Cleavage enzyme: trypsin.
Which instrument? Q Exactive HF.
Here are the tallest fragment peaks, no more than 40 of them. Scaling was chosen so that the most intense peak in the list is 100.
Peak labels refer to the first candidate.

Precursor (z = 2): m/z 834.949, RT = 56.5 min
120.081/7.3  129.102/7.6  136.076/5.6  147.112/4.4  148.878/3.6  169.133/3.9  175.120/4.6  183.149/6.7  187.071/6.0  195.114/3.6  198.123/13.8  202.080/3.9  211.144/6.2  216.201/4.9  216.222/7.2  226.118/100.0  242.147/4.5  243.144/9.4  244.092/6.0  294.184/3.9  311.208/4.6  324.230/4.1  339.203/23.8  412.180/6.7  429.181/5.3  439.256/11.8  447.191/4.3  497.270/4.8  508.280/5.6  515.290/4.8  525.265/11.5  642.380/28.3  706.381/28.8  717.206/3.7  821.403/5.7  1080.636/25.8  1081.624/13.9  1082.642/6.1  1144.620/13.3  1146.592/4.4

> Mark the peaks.
y1 = 147.112, y4 = 508.280, y6 = 706.381, y7 = 821.403, y10 = 1144.620, b2 = 187.071, b4 = 412.180, b5 = 525.265, y1-H2O = 129.102, y6-CH4SO = 642.380, y9-H2O++ = 515.290, a5 = 497.270, int. PQL = 339.203, int. PLLD = 439.256, int. PTM[+15.9949]T = 447.191

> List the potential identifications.
GEPQLPLLDPTM[+15.9949]TIK
Chance of being right: 99%
Also possible: none